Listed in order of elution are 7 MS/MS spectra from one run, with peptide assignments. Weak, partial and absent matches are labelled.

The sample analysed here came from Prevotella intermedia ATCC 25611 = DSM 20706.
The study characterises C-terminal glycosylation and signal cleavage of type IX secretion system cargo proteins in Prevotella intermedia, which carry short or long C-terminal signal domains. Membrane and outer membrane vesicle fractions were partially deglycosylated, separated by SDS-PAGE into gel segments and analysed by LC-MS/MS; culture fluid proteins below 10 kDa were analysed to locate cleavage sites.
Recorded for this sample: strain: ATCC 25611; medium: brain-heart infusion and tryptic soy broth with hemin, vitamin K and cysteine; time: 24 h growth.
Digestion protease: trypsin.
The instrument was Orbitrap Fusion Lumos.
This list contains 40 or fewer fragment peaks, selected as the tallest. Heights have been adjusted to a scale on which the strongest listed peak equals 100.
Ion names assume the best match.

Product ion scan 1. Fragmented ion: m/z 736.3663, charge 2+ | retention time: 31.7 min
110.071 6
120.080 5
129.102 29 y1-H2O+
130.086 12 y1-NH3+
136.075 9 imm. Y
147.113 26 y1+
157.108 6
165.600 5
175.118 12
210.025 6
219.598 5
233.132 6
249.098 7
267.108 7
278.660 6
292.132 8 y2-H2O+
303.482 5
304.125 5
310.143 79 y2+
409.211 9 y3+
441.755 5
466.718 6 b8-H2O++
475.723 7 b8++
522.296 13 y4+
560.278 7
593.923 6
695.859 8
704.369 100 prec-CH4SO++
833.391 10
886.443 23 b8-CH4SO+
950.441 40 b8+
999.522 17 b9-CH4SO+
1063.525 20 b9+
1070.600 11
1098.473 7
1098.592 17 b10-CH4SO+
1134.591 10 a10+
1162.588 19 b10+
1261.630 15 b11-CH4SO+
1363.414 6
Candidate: RPGLM[Oxidation]YTDLVM[Dioxidation]K (confidence 0.30); or RP[Oxidation]GLMYTDLVM[Dioxidation]K (confidence 0.10)
Same sequence; the site is what is uncertain.

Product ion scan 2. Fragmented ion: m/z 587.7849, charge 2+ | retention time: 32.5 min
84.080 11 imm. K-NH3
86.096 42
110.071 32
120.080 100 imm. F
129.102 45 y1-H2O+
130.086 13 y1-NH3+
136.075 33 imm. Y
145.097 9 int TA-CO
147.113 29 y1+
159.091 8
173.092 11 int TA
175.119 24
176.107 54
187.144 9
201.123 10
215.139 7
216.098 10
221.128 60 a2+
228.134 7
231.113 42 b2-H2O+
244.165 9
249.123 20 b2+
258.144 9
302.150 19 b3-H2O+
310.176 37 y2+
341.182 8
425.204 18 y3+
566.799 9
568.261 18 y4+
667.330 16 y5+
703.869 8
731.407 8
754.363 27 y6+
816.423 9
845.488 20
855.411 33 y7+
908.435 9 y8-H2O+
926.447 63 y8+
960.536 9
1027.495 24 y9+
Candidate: FTATSVE[Methyl]DYK (confidence 0.90)
PTMs: methylation on E7

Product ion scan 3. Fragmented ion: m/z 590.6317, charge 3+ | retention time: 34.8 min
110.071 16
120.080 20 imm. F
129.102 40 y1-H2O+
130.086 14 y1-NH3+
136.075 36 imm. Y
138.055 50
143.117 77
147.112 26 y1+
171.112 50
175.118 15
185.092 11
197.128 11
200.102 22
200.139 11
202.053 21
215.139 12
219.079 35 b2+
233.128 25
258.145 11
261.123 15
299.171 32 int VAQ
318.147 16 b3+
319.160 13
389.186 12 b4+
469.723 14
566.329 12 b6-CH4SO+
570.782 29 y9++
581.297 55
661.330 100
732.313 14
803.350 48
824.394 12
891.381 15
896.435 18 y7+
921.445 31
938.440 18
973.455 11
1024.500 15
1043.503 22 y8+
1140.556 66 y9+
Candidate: AM[Oxidation]VAQIPFDEE[Methyl]AYKK (confidence 0.40); or AM[Oxidation]VAQIPFDE[Methyl]EAYKK (confidence 0.40); or AM[Oxidation]VAQIPFD[Methyl]EEAYKK (confidence 0.10)
Same sequence; the site is what is uncertain.

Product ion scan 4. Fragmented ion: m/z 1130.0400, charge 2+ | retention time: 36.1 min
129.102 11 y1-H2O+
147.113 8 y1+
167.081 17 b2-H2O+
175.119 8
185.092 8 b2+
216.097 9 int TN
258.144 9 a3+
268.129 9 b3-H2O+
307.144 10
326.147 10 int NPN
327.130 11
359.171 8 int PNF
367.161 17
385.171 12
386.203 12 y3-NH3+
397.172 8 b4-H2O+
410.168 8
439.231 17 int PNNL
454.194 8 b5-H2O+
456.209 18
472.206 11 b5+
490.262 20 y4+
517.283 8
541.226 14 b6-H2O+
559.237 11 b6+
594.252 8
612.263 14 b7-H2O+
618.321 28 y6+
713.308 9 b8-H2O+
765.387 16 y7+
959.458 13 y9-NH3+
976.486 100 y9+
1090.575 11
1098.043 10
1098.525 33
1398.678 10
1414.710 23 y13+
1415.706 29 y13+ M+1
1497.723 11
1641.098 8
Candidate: [Acetyl]-AATEGSATNPNNLPNFGASQQK (confidence 0.25)

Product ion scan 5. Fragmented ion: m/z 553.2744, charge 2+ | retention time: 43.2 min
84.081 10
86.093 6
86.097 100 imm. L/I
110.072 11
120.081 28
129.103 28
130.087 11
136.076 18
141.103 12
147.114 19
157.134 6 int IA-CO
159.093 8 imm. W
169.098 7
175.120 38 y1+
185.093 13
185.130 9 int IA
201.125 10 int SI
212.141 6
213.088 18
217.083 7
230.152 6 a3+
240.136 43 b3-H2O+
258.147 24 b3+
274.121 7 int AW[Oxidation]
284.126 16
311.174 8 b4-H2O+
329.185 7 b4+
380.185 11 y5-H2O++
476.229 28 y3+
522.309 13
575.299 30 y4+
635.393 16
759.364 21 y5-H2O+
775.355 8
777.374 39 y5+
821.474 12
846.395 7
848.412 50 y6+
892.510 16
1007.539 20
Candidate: GSIAW[Oxidation]VWDR (confidence 0.75)

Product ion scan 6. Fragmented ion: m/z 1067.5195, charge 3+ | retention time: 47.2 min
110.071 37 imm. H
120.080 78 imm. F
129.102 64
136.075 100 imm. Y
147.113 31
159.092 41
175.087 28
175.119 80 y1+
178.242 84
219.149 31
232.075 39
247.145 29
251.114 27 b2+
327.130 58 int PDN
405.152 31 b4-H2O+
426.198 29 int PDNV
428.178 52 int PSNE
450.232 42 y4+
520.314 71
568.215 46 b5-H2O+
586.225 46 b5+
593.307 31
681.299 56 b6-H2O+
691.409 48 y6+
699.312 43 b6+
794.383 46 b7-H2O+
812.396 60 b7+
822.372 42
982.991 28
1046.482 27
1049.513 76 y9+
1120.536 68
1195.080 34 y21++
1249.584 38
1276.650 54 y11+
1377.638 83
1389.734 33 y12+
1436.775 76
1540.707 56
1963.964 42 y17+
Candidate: [Acetyl]-AHGDYILPDNVPSNEFLNLENDKISTSR (confidence 0.40)

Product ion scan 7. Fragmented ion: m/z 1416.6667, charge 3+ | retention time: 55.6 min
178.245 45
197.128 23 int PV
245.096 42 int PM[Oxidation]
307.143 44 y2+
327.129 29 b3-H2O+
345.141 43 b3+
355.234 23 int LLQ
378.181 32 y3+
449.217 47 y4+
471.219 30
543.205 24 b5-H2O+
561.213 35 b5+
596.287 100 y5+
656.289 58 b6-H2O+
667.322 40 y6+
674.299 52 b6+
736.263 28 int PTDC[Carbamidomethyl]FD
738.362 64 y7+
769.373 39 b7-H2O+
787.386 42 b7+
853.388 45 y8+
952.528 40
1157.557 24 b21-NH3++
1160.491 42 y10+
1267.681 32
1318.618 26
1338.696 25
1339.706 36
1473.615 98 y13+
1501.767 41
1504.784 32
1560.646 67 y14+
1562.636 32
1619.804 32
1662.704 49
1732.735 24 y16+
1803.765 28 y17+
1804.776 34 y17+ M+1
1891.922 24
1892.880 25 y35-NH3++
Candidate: SEQTDLLQVLYGRNGESPM[Oxidation]PVIAATSPTDC[Carbamidomethyl]FDAAFAAC[Carbamidomethyl]K via the M+1 peak (confidence 0.60); or SEQTDLLQVLYGRN[Deamidated]GESPM[Oxidation]PVIAATSPTDC[Carbamidomethyl]FDAAFAAC[Carbamidomethyl]K (confidence 0.20)
The extra dalton could be deamidation or an isotope peak.